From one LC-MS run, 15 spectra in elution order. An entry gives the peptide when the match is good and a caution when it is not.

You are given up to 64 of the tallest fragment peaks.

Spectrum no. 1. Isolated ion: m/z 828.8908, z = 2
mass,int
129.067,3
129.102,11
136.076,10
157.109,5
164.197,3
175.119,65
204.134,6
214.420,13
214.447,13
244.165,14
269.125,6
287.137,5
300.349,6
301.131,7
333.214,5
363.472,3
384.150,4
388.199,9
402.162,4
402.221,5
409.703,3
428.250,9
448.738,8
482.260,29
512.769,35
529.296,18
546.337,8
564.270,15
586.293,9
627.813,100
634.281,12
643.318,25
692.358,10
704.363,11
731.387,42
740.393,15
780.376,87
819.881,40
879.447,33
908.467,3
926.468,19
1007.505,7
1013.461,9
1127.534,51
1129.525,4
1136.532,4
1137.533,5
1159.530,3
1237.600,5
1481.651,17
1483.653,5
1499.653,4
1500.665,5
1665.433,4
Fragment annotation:
ion	m/z
y(1) +R	175.119
y(6)	586.293
y(7) +G	643.318
y(9) 2+ +PR	448.738
y(10) 2+ +Q	512.769
y(12) 2+ +TE	627.813
b(2) +GA	129.067
b(4) +TG	287.137
b(5) +D	402.162
b(10)	1013.461
b(16)	1481.651
y(1)-H2O	157.109
y(9)-NH3	879.447
y(10)-NH3	1007.505
y(11)-NH3	1136.532
y(12)-NH3	1237.600
b(4)-H2O	269.125
b(5)-H2O	384.150
parent-NH3 2+	819.881
y(11)-NH3 iso1	1137.533
Assignment: GATGDTEQPRGPGGAER via the M+1 peak
How sure: 0.99
Also possible: nothing close
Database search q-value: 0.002
Measured neutral mass: 1655.767 Da (M+1 peak)

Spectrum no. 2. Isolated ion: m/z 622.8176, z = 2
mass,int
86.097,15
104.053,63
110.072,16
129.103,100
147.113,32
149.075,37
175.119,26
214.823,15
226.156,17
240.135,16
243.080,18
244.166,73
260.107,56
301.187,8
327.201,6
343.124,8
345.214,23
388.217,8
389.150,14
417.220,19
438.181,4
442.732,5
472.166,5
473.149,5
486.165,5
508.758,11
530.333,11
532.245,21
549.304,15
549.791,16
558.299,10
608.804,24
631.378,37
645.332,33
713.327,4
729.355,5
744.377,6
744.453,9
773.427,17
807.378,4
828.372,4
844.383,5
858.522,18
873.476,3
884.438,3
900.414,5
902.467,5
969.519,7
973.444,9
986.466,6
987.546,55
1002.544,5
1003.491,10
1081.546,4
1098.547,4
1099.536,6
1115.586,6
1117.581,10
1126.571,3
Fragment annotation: none
Assignment: not identified
Measured neutral mass: 1243.621 Da

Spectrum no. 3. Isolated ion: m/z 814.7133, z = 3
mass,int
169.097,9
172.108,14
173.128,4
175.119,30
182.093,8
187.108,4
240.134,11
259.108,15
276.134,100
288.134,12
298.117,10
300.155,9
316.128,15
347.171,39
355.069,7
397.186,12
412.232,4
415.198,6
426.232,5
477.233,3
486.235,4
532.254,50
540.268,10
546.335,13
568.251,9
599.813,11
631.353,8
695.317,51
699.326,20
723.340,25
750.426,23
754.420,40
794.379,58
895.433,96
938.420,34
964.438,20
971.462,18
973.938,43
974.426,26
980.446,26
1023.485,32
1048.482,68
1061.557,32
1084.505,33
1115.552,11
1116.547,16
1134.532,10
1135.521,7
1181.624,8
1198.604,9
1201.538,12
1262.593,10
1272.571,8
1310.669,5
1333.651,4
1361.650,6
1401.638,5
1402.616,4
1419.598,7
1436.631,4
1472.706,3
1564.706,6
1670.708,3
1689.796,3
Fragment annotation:
ion	m/z
y(1) +R	175.119
y(4) +PME	532.254
y(5) +Y	695.317
y(6) +V	794.379
y(7) +T	895.433
y(18) 2+	1048.482
y(18) 3+	699.326
b(2) +FQ	276.134
b(3) +A	347.171
b(13)	1419.598
b(2)-NH3	259.108
Assignment: FQAP[Oxidation]AKES[Dehydrated]CVECQKTVYPMER
How sure: 0.40
Also possible: something unlisted - 0.60
Measured neutral mass: 2441.118 Da

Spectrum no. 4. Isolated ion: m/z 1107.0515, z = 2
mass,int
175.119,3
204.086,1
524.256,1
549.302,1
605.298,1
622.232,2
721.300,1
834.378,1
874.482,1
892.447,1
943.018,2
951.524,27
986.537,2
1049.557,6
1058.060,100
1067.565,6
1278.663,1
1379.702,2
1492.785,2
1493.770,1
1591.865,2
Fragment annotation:
ion	m/z
y(1) +R	175.119
y(6)	605.298
y(9) +STV	892.447
y(13)	1278.663
y(14) +T	1379.702
y(15) +L	1492.785
y(16) +V	1591.865
y(17) 2+ +R	874.482
y(19) 2+ +PG	951.524
b(6)	622.232
b(7) +V	721.300
b(8) +L	834.378
y(19)-NH3 2+	943.018
b(6)-H3PO4	524.256
parent-H3PO4 2+	1058.060
Assignment: SGS[Phospho]PGRVLTTTALSTVSSGAQR
How sure: 0.80
Also possible: S[Phospho]GSPGRVLTTTALSTVSSGAQR - 0.10
Measured neutral mass: 2212.088 Da

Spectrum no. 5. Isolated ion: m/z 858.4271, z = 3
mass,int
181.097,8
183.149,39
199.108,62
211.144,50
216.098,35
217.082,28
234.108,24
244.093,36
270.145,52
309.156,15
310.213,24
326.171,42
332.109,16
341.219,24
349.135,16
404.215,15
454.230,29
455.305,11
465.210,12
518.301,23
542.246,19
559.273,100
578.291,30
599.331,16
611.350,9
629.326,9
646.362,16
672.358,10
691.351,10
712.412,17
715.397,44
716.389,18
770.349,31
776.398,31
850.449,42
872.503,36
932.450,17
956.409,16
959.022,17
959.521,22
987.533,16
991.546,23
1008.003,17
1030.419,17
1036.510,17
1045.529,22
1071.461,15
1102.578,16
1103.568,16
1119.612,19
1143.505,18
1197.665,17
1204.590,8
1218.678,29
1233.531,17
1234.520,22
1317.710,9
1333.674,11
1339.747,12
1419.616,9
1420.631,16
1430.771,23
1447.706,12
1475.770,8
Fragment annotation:
ion	m/z
y(2) +QS	234.108
y(3) +D	349.135
y(5) +PL	559.273
y(6) +L	672.358
y(13)	1430.771
b(2) +TP	199.108
b(3) +A	270.145
b(10)	1030.419
b(11) +L	1143.505
b(19) 2+	1008.003
y(2)-H2O	216.098
y(2)-NH3	217.082
y(3)-NH3	332.109
y(5)-NH3	542.246
y(21)-H3PO4 2+	1103.568
b(2)-H2O	181.097
b(7)-H3PO4	578.291
b(10)-H3PO4	932.450
b(11)-H3PO4	1045.529
b(19)-H3PO4 2+	959.022
internal-PLD	326.171
internal-PLDQ	454.230
b(19)-H3PO4 2+ iso1	959.521
Assignment: TPAPAAS[Phospho]PEQLPPHKTPTLPLDQS
How sure: 0.80
Also possible: something unlisted - 0.20
Measured neutral mass: 2572.259 Da

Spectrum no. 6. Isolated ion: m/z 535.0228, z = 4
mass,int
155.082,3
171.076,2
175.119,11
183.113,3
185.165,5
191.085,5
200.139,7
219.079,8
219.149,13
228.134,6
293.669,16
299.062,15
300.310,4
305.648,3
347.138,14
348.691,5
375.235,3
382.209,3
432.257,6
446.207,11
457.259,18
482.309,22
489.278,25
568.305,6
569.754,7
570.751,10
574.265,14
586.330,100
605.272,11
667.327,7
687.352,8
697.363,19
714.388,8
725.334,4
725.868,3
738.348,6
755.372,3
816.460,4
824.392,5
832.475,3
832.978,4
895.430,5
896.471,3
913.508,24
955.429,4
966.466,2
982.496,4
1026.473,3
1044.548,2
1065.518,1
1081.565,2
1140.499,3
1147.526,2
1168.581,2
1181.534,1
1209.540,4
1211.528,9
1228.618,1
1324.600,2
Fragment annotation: none
Assignment: none found
Measured neutral mass: 2136.062 Da

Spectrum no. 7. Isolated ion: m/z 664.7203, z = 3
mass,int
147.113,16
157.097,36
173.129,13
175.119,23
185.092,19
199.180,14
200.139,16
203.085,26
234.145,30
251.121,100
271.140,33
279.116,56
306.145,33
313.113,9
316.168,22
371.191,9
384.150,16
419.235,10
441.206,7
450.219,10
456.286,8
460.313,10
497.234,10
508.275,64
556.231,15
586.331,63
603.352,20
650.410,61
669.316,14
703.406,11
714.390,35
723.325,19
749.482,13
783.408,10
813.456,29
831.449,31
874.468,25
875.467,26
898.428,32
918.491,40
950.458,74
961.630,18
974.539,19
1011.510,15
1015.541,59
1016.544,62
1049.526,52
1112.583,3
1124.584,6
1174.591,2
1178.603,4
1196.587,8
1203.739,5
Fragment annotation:
ion	m/z
y(1) +K	147.113
y(5)	650.410
y(6) +V	749.482
y(8) +VL	961.630
b(2) +GV	157.097
b(3) +N	271.140
Assignment: GVNLFEQELVLVPIHRK via the M+1 peak
How sure: 0.90
Also possible: nothing close
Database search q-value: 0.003
Measured neutral mass: 1991.139 Da (M+1 peak)

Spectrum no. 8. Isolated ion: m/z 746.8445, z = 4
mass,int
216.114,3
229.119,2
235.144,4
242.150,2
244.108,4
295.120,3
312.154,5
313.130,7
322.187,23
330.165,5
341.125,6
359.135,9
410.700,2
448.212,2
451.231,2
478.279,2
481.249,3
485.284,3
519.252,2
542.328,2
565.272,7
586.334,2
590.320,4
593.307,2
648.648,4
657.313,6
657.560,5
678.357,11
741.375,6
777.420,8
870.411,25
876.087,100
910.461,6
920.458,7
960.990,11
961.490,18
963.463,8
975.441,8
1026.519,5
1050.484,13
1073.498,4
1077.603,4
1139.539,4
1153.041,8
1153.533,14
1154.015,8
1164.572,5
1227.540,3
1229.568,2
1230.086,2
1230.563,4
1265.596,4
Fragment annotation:
ion	m/z
y(2) +FR	322.187
y(3) +E	451.231
y(4) +N	565.272
y(5) +L	678.357
y(6) +V	777.420
y(20) 2+	1229.568
y(22) 3+ +PA	876.087
y(22) 4+	657.313
b(3) +DGW	359.135
b(20) 2+	1154.015
b(3)-H2O	341.125
internal-GW-CO	216.114
internal-GW	244.108
y(22) 4+ iso1	657.560
Assignment: DGWPAM[Oxidation]CIHGDKSQPE[Dehydrated]RDWVLNEFR
How sure: 0.10
Also possible: DGWPAM[Oxidation]CIHGDKS[Dehydrated]QPERDWVLNEFR - 0.10; DGWPAM[Oxidation]CIHGD[Dehydrated]KSQPERDWVLNEFR - 0.10; DGWPAM[Oxidation]CIHGDKSQPERD[Dehydrated]WVLNEFR - 0.05; something unlisted - 0.65
Measured neutral mass: 2983.349 Da

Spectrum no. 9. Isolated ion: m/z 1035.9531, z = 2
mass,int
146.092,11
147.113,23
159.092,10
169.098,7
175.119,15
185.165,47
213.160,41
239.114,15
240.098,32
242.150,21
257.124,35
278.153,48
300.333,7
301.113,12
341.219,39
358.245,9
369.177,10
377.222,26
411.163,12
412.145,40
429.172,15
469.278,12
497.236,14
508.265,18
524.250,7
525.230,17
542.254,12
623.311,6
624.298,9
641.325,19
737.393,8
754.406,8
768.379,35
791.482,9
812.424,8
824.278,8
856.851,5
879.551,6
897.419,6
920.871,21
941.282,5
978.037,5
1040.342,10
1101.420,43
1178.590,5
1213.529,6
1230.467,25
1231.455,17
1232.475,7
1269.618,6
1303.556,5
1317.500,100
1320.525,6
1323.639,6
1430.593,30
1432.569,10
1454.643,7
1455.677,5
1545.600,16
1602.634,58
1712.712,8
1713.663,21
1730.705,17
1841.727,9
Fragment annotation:
ion	m/z
y(1) +K	147.113
y(2) +M	278.153
y(3) +V	377.222
y(9)	1101.420
y(10) +E	1230.467
y(11) +S	1317.500
y(12) +I	1430.593
y(13) +D	1545.600
y(14) +G	1602.634
y(15) +Q	1730.705
b(2) +VL	213.160
b(3) +Q	341.219
b(4) +Q	469.278
b(6) +GD	641.325
b(7) +I	754.406
y(15)-NH3	1713.663
y(15)-H2O 2+	856.851
y(16)-NH3	1841.727
y(16)-H2O 2+	920.871
b(6)-H2O	623.311
b(6)-NH3	624.298
a(2)	185.165
internal-LQ	242.150
internal-QQ	257.124
internal-QGD	301.113
internal-QQGD	429.172
Assignment: VLQQGDISECCE[Dehydrated]PYM[Oxidation]VMK
How sure: 0.70
Also possible: VLQQGDISECCE[Dehydrated]P[Oxidation]YMVMK - 0.10; something unlisted - 0.20
Measured neutral mass: 2069.892 Da

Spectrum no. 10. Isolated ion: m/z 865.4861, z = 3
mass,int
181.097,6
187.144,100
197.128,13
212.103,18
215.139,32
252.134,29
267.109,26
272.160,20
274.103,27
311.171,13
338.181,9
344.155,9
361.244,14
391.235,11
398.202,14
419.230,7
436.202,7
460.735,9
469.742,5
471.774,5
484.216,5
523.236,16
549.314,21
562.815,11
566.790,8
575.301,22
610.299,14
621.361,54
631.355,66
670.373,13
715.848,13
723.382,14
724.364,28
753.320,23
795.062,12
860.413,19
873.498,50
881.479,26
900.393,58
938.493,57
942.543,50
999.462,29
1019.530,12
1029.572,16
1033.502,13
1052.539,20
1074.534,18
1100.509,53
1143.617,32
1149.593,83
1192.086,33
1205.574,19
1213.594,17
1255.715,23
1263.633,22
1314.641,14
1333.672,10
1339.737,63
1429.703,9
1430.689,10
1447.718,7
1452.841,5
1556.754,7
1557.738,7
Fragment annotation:
ion	m/z
y(2) +RY	338.181
y(5) +PPV	631.355
y(8) +PTL	942.543
y(8) 2+	471.774
y(9) +S	1029.572
y(10) +N	1143.617
y(12) +PV	1339.737
y(12) 2+	670.373
b(5)	549.314
b(8) +PNL	873.498
b(12)	1255.715
b(11)-H2O 2+	562.815
internal-PVN	311.171
internal-PVNS	398.202
Assignment: LAIHNPNLPATLPVNSPTLPPVRY
How sure: 0.90
Also possible: nothing close
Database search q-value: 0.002
Measured neutral mass: 2593.436 Da
Cleavage: one end was not made by the enzyme

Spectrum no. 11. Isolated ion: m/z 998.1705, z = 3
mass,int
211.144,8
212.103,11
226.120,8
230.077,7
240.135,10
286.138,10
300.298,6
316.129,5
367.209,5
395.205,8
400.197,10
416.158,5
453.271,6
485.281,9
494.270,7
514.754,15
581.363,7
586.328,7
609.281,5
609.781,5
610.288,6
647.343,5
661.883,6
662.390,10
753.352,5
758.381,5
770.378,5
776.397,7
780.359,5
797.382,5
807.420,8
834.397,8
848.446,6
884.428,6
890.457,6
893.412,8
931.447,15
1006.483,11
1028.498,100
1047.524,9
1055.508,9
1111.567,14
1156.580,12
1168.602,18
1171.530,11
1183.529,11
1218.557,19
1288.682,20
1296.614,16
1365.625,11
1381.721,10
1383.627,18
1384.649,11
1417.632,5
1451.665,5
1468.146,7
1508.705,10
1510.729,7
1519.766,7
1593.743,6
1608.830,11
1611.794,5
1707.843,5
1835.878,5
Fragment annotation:
ion	m/z
y(15) 2+	890.457
y(19) 2+	1111.567
y(23) 2+	1288.682
y(24) 2+ +W	1381.721
b(2) +ND	230.077
b(3) +W	416.158
b(7)	770.378
b(13) 2+	758.381
b(7)-NH3	753.352
b(14)-H2O	1611.794
Assignment: NDWGALILVDDRFNNNPNRYISGLSK via the M+1 peak
How sure: 0.60
Also possible: something unlisted - 0.40
Measured neutral mass: 2991.490 Da (M+1 peak)

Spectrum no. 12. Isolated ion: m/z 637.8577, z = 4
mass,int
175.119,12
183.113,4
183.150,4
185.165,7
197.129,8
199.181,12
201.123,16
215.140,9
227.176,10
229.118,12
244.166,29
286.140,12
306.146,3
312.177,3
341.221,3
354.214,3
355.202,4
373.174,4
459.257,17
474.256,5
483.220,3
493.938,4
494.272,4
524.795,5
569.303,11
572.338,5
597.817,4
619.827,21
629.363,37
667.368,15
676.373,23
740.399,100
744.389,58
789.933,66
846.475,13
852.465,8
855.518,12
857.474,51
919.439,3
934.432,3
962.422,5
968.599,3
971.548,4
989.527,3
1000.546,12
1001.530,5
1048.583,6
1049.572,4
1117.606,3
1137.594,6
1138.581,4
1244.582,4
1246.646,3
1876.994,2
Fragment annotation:
ion	m/z
y(2) +PK	244.166
y(4) +SQ	459.257
y(5) +L	572.338
y(6) +G	629.363
y(7) +D	744.389
y(8) +I	857.474
b(9)	1000.546
b(10) +H	1137.594
b(10) 2+	569.303
b(11) 2+ +T	619.827
b(12) 2+ +L	676.373
b(13) 2+ +Q	740.399
b(13) 3+	493.938
b(14) 2+ +V	789.933
b(15) 2+ +I	846.475
y(3)-H2O	354.214
y(3)-NH3	355.202
b(12)-H2O 2+	667.368
internal-TV-H2O	183.113
internal-TL-H2O	197.129
internal-II-CO	199.181
internal-TV	201.123
internal-TL	215.140
internal-II	227.176
internal-ID	229.118
internal-IDG	286.140
internal-LQV	341.221
internal-DGLS	373.174
b(13) 3+ iso1	494.272
Assignment: TAERLQTTVHTLQVIIDGLSQPK
How sure: 0.99
Also possible: nothing close
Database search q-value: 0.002
Measured neutral mass: 2547.402 Da
Cleavage: one end was not made by the enzyme

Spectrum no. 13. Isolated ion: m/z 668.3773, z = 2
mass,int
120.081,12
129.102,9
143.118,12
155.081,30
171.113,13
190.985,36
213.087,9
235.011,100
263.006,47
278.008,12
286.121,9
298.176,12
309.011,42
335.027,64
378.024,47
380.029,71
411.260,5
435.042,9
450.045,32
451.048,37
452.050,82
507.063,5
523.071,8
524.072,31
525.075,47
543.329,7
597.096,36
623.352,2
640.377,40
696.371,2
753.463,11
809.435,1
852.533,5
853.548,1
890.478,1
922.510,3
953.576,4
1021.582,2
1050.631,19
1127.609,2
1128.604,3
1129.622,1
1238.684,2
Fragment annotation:
ion	m/z
y(5)	543.329
y(6) +P	640.377
y(7) +I	753.463
y(8) +V	852.533
y(9) +T	953.576
y(10) +P	1050.631
y(12) +GM	1238.684
b(2) +PG	155.081
b(3) +M	286.121
b(7)	696.371
b(9) +PP	890.478
y(6)-NH3	623.352
Assignment: PGMPTVIPPGLTR
How sure: 0.90
Also possible: nothing close
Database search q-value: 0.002
Measured neutral mass: 1334.740 Da
Cleavage: one end was not made by the enzyme

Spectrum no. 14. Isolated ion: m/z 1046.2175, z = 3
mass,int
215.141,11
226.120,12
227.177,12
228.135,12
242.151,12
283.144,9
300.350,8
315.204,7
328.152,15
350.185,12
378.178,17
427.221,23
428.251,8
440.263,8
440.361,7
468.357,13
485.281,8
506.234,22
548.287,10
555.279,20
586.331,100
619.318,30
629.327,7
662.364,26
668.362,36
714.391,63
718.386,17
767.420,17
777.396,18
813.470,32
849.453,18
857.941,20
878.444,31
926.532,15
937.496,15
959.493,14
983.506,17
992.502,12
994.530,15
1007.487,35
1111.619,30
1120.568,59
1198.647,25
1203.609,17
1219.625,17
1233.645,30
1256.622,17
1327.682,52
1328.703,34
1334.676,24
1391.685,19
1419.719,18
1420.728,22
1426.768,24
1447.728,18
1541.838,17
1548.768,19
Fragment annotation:
ion	m/z
y(6)	662.364
y(7) +D	777.396
y(8) +T	878.444
y(9) +E	1007.487
y(10) +L	1120.568
y(11) +I	1233.645
y(12) +W	1419.719
y(13) +E	1548.768
y(25) 2+	1447.728
b(4)	468.357
b(7) +TED	813.470
b(12)-NH3	1328.703
a(4)	440.361
y(12) iso1	1420.728
Assignment: KIIITEDGEFKALQ[Deamidated]EWILETDGVSLMR via the M+1 peak
How sure: 0.65
Also possible: KIIITEDGEFKALQEWILETDGVSLMR via the M+2 peak - 0.25
Measured neutral mass: 3135.631 Da (M+1 peak)

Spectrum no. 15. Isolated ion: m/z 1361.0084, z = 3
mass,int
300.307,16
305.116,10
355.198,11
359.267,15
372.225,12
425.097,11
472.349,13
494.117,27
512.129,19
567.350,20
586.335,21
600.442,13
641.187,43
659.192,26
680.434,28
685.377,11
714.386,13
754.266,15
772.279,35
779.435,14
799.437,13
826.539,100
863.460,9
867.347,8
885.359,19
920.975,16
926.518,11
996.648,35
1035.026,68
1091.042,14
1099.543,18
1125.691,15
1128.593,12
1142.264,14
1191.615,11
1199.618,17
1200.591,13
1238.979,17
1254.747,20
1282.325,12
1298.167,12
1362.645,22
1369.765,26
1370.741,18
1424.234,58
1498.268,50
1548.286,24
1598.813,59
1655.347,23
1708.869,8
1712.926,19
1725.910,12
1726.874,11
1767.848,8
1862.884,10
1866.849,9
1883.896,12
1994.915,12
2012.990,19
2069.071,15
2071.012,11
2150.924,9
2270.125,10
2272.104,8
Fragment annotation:
ion	m/z
y(3) +VIK	359.267
y(4) +L	472.349
y(5) +K	600.442
y(7) +PE	826.539
y(9) +GL	996.648
y(10) +E	1125.691
y(11) +E	1254.747
y(12) +D	1369.765
y(12) 2+	685.377
y(14) 2+ +LD	799.437
y(15) +Q	1725.910
y(15) 2+	863.460
y(16) 2+ +D	920.975
y(18) +PM	2069.071
y(18) 2+	1035.026
y(19) 2+ +E	1099.543
y(21) 2+ +TV	1199.618
y(25) 2+	1424.234
y(27) 2+ +TF	1548.286
y(28) 2+ +T	1598.813
y(29) 2+ +L	1655.347
b(4)	425.097
b(5) +S	512.129
b(6) +F	659.192
b(7) +L	772.279
b(8) +L	885.359
b(17)	1883.896
b(18) +E	2012.990
y(15)-NH3	1708.869
y(19)-NH3 2+	1091.042
b(5)-H2O	494.117
b(6)-H2O	641.187
b(7)-H2O	754.266
b(8)-H2O	867.347
b(16)-NH3	1767.848
b(18)-H2O	1994.915
internal-PEK	355.198
internal-PEKLV	567.350
internal-PEKLVI	680.434
Assignment: C[Trioxidation]SEGSFLLTTFPRPVTVEPMDQLDDEEGLPEKLVIK
How sure: 0.85
Also possible: something unlisted - 0.15
Measured neutral mass: 4080.003 Da

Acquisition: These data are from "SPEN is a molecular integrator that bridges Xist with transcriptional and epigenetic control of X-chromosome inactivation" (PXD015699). Taxonomy: Mus musculus. Experimental condition: material: nuclear extract; extract: GFP-trap immunoprecipitate. Digestion enzyme: trypsin. The instrument was Q Exactive HF-X, and the fragmentation method was HCD.